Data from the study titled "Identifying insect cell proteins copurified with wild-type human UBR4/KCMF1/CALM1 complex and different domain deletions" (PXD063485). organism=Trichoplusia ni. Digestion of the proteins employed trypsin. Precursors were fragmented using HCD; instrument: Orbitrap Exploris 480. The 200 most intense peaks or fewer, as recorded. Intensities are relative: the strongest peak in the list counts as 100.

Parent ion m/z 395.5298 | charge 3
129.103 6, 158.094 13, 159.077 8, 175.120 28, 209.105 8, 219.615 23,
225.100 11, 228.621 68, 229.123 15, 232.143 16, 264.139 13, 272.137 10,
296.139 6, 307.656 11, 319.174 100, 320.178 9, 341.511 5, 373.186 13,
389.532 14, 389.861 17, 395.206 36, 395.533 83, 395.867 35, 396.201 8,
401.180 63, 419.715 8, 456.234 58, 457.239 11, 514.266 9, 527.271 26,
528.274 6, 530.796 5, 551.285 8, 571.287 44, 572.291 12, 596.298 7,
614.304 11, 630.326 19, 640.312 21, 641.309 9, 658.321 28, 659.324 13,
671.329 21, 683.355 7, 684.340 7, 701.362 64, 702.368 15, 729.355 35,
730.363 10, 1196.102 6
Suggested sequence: RDELGSAHSGR
ID confidence: 99%
Mods: none | Formula: C46H77N19O18 | Theoretical neutral mass: 1183.5694 Da | Matched intensity: 92% | Bonds covered: 9 of 10 | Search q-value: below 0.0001 | Species: Trichoplusia ni | Stretches of unproven order: R1-D2
Peak annotations:
m/z 158.094: y1-NH3
m/z 159.077: internal-SA
m/z 175.120: y1
m/z 209.105: internal-AH
m/z 219.615: y4-H2O²⁺
m/z 225.100: internal-HS
m/z 228.621: y4²⁺
m/z 229.123: y4²⁺ 13C
m/z 232.143: y2
m/z 264.139: y5²⁺
m/z 272.137: b2
m/z 296.139: internal-SAH
m/z 307.656: y6²⁺
m/z 319.174: y3
m/z 320.178: y3 13C
m/z 373.186: a3
m/z 389.532: precursor-H2O³⁺
m/z 389.861: precursor-NH3³⁺
m/z 395.533: precursor³⁺
m/z 395.867: precursor³⁺ 13C
m/z 396.201: precursor³⁺ 13C2
m/z 401.180: b3
m/z 456.234: y4
m/z 457.239: y4 13C
m/z 514.266: b4
m/z 527.271: y5
m/z 528.274: y5 13C
m/z 571.287: b5
m/z 572.291: b5 13C
m/z 596.298: y6-H2O
m/z 614.304: y6
m/z 630.326: a6
m/z 640.312: b6-H2O
m/z 641.309: b6-H2O 13C
m/z 658.321: b6
m/z 659.324: b6 13C
m/z 671.329: y7
m/z 701.362: a7
m/z 702.368: a7 13C
m/z 729.355: b7
m/z 730.363: b7 13C